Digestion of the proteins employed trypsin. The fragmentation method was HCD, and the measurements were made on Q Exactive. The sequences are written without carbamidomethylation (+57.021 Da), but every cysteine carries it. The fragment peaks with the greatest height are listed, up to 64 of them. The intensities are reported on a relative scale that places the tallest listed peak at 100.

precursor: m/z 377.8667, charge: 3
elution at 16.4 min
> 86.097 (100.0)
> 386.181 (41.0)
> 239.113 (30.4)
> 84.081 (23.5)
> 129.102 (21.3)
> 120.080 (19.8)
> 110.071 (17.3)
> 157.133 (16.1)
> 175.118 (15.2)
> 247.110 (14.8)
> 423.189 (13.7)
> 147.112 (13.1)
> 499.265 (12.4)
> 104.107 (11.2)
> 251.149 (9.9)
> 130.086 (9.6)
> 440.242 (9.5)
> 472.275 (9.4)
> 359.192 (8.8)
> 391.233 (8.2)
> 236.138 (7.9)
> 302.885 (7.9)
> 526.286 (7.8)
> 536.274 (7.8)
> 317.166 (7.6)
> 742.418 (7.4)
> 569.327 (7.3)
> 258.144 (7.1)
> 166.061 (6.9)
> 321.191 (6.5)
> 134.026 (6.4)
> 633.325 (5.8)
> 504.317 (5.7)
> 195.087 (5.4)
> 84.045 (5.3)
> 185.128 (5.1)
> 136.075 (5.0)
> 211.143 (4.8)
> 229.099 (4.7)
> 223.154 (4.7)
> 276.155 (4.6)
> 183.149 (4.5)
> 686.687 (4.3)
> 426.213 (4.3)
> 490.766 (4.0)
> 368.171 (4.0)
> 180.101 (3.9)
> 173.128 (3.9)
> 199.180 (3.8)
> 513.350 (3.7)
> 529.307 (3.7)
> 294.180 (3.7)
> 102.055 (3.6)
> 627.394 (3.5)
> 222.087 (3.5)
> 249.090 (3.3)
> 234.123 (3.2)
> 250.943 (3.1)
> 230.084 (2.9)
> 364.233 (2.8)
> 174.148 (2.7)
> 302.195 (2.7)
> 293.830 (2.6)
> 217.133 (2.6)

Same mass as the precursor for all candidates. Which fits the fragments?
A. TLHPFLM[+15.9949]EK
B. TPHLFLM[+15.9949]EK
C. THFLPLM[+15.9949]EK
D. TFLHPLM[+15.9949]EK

Option C. Count of matched b and y ions: 4 for A, 4 for B, 9 for C and 7 for D.

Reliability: high
Fragment matches: immonium L/I (86.097), b3 (386.181), b2 (239.113), immonium K-NH3 (84.081), y1-H2O (129.102), immonium F (120.080), immonium H (110.071), y3 (423.189), y1 (147.112), b4 (499.265), y1-NH3 (130.086), y4-CH4SO (472.275), y3-CH4SO (359.192), y4 (536.274), y5^2 (317.166), y5-CH4SO (569.327), y2-H2O (258.144), y5 (633.325), immonium E-H2O (84.045), int LP (211.143), y2 (276.155), int LP-CO (183.149), b3-H2O (368.171), immonium E (102.055)